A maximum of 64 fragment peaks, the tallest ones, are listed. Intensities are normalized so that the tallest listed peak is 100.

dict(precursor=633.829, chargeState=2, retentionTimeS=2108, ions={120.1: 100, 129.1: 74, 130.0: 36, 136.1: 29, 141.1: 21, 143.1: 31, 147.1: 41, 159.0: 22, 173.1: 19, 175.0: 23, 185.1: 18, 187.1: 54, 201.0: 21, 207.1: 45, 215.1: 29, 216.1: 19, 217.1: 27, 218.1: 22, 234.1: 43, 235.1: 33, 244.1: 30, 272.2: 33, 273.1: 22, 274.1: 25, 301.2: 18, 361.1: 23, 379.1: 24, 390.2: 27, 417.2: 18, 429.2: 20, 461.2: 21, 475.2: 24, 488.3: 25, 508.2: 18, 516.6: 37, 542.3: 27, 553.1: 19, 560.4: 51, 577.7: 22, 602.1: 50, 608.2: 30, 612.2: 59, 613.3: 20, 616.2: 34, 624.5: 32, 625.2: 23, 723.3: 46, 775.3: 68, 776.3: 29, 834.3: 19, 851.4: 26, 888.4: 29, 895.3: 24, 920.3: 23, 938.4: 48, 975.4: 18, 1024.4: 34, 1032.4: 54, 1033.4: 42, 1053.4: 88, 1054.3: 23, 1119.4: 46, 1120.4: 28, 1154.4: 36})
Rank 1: FSGSIYHQISK - 99%
Chemical formula: C58H87N15O17; Theoretical neutral mass: 1265.6404 Da; Intensity explained: 39%; Backbone bonds with an ion: 10 of 10; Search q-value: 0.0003; Observed mass: 1265.643 Da; Residues the ladder does not order: none
Annotation:
m/z 129.1: y1-H2O
m/z 136.1: imm(Y)
m/z 147.1: y1
m/z 207.1: a2
m/z 234.1: y2
m/z 274.1: b3-H2O
m/z 361.1: b4-H2O
m/z 379.1: b4
m/z 475.2: y4
m/z 488.3: y8 2+
m/z 516.6: y9 2+
m/z 560.4: y10 2+
m/z 612.2: y5
m/z 613.3: y5 M+1
m/z 624.5: prec-H2O 2+
m/z 775.3: y6
m/z 776.3: y6 M+1
m/z 888.4: y7
m/z 920.3: b8
m/z 975.4: y8
m/z 1032.4: y9
m/z 1119.4: y10

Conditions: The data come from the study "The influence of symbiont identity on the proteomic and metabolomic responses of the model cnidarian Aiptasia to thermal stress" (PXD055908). The biological source of the sample is Exaiptasia diaphana. Protein cleavage by trypsin. The mass spectrometer used was Orbitrap Fusion Lumos, with HCD as the fragmentation method. Fragments were measured at unit resolution, so match them within 0.5 m/z.